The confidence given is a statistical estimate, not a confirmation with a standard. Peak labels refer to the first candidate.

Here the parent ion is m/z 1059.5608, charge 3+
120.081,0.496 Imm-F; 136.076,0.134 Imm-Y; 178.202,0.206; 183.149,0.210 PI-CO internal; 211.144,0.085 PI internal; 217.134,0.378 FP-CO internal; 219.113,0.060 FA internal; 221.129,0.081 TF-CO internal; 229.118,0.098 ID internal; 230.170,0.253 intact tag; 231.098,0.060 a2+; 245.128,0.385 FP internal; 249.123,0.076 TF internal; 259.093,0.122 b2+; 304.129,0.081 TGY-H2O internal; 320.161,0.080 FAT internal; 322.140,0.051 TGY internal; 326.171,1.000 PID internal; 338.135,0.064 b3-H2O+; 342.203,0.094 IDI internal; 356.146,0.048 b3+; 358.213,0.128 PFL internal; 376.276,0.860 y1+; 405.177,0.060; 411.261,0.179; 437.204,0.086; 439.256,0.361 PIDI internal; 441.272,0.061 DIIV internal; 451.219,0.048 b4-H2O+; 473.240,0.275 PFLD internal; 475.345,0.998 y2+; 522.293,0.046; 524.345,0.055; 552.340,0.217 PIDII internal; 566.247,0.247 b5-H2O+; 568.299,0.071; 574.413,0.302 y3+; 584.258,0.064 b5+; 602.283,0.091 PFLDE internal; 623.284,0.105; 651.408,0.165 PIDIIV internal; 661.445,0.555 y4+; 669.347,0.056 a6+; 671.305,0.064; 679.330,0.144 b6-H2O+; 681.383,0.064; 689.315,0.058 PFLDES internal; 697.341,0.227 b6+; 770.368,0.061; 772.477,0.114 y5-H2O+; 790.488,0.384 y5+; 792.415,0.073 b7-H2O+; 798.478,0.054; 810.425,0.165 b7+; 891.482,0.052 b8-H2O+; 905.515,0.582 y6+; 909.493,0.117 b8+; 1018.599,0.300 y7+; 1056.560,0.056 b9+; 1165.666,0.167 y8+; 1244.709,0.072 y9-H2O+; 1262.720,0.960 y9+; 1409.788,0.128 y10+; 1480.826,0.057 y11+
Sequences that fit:
- EEPIDIIVFATGYTFAFPFLDESVVK(tmt), 99%
Modified residues: a TMT 6/10/11-plex tag on K26
Mass error: +1.1 ppm
Explained intensity: 92%
Bonds covered: 18 of 25
Protein: Flavin-containing monooxygenase 1 (Fmo1, P50285)
Location: 319-344
Species: Mus musculus
Precursor neutral mass: 3175.661 Da
Order taken from the database: I4-D5, A10-F15

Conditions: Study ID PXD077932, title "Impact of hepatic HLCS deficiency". This one is from Mus musculus. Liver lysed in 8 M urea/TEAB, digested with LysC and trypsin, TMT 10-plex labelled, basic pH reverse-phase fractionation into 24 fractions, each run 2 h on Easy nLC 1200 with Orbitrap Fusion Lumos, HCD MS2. Sample conditions: run type: fraction series; material: liver; genotype: Hlcs floxed; time: 24 h fasted; tmt mix: eGFP-injected control and iCre-injected Hlcs liver knockout; fraction: 10. Enzymatic digestion was performed using trypsin. How were the spectra acquired? On Orbitrap Fusion Lumos, using HCD.